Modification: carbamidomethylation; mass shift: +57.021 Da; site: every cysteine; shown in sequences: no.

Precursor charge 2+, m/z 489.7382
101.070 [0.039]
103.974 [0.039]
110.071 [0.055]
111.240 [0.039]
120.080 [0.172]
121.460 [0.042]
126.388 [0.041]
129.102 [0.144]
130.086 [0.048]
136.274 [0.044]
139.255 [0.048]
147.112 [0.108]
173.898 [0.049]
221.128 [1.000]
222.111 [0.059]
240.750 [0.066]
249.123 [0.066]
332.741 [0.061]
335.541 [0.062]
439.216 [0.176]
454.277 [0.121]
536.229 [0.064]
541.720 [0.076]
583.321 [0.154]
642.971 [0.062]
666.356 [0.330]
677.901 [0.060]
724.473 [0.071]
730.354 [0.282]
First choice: TFM[Oxidation]EGHIK
Reliability: 99%
PTMs: oxidation on M3
Calculated mass: 977.4641 Da
Mass error: -2.3 ppm
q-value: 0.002
Protein: Haem-binding domain-containing protein (Fjoh_3068, A5FFD0)
Residues: 77-84
Precursor neutral mass: 977.462 Da
Stretches of unproven order: G5-I7
Ion assignments: 221.128 is a(2) | 666.356 is y(6)-CH4SO | 730.354 is y(6) | 439.216 is y(7) 2+ | 120.080 is imm(F) | 583.321 is y(5) | 129.102 is y(1)-H2O | 454.277 is y(4) | 147.112 is y(1) | 249.123 is b(2) | 110.071 is imm(H) | 130.086 is y(1)-NH3

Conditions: This sample is of Flavobacterium johnsoniae UW101 origin. Sample conditions: strain: UW101; extract: SDS-PAGE gel bands, trypsin digest. Proteolysis: trypsin. The experiment used Orbitrap Fusion Lumos as its mass spectrometer.